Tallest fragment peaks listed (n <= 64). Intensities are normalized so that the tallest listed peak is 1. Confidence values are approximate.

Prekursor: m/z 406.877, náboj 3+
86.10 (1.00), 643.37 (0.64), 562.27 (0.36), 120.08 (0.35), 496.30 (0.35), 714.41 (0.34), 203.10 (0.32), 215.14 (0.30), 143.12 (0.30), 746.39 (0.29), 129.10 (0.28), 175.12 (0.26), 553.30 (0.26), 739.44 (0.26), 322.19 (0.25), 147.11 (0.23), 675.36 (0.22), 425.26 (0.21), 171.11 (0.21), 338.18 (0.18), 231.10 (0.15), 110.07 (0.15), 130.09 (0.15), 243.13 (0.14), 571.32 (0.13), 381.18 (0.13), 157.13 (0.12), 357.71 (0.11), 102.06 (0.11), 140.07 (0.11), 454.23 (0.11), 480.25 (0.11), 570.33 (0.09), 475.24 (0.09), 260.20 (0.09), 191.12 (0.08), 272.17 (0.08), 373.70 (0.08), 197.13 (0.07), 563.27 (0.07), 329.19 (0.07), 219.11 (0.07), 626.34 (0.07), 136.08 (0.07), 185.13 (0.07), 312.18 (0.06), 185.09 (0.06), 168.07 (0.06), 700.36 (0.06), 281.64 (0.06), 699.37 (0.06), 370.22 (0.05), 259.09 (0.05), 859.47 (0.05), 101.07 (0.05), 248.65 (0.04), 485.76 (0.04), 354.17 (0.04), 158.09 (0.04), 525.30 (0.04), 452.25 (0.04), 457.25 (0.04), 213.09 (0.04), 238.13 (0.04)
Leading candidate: TEELALSHYR
Est. probability: 0.99
Lower-ranked matches: -
Modifications: none
Calculated mass: 1217.6041 Da
Share of listed intensity explained: 35%
Bond coverage: 8 of 9
Source protein: Spermatogenesis-defective protein 39 homolog (VIPAS39, Q9H9C1)
Precursor neutral mass: 1217.609 Da
Residues the ladder does not order: T1-E2
Fragment matches: 86.10 [imm L/I] | 562.27 [y4] | 203.10 [a2] | 746.39 [y6] | 175.12 [y1] | 675.36 [y5] | 338.18 [y2] | 231.10 [b2] | 110.07 [imm H] | 102.06 [imm E] | 475.24 [y3] | 373.70 [y6^2] | 136.08 [imm Y] | 281.64 [y4^2] | 859.47 [y7] | 485.76 [y8-H2O^2] | 158.09 [y1-NH3] | 213.09 [b2-H2O] | 238.13 [y3^2]

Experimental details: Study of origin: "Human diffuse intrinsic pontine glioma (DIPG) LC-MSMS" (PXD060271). The sample was sourced from Homo sapiens. The digesting enzyme was trypsin. The peptide ions were fragmented by HCD; the mass spectrometer was Q Exactive HF.